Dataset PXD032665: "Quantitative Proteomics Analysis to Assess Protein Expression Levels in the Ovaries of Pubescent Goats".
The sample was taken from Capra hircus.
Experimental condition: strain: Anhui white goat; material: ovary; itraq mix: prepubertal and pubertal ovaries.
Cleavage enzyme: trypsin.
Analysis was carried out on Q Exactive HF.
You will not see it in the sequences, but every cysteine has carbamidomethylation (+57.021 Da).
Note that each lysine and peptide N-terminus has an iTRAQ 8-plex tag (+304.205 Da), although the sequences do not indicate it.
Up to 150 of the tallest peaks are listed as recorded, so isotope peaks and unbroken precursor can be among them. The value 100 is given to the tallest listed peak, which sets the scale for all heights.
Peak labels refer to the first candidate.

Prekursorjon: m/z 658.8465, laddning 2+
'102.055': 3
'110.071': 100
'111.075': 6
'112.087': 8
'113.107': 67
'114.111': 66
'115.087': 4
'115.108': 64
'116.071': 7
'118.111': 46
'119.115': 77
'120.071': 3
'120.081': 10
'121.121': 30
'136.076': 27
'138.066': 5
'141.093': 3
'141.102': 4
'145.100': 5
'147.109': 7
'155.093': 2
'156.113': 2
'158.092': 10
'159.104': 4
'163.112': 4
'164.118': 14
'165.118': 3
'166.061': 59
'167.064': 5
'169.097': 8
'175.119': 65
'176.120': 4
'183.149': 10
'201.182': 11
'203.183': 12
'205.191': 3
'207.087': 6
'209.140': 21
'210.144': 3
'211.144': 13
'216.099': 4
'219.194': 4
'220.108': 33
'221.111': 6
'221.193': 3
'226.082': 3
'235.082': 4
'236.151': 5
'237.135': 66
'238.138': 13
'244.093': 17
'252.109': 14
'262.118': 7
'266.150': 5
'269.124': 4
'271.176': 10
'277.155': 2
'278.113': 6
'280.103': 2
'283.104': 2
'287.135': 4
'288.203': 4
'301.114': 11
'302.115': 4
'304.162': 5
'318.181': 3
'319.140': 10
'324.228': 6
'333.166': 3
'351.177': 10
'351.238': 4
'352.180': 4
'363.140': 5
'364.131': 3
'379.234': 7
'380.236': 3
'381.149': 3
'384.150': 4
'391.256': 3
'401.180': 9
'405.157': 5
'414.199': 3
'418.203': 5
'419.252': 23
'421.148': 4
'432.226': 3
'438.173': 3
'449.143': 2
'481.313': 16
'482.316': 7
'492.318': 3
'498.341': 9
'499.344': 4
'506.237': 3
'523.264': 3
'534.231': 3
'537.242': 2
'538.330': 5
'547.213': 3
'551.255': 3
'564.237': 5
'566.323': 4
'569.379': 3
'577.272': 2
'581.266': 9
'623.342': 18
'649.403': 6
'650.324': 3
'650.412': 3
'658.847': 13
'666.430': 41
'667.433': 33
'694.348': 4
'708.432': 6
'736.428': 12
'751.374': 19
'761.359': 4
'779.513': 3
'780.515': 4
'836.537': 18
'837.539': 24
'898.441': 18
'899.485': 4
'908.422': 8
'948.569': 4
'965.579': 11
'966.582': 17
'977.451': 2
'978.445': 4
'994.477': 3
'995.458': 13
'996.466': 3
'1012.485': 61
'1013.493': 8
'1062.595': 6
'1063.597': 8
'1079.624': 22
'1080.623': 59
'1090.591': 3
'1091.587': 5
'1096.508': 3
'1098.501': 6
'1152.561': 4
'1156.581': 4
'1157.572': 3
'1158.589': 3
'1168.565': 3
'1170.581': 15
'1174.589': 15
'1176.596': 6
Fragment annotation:
102.055	E immonium
112.087	R-17 immonium
113.107	reporter
114.111	reporter
115.108	reporter
118.111	reporter
119.115	reporter
121.121	reporter
136.076	Y immonium
158.092	y1-17
175.119	y1
176.120	y1 M+1
287.135	y2-17
304.162	y2
318.181	internal FGL
391.256	a1
401.180	y3-17
418.203	y3
419.252	b1
538.330	a2
564.237	y4-17
566.323	b2
581.266	y4
623.342	b3
650.324	prec-17^2
658.847	prec^2
694.348	y5
708.432	a4
736.428	b4
751.374	y6
898.441	y7
899.485	b5
Matches:
1. NFGLYNER [0.99]
Mods: only the fixed ones
Mass error: -3.3 ppm
Intensity explained: 36%
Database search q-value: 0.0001
Residues the ladder does not order: none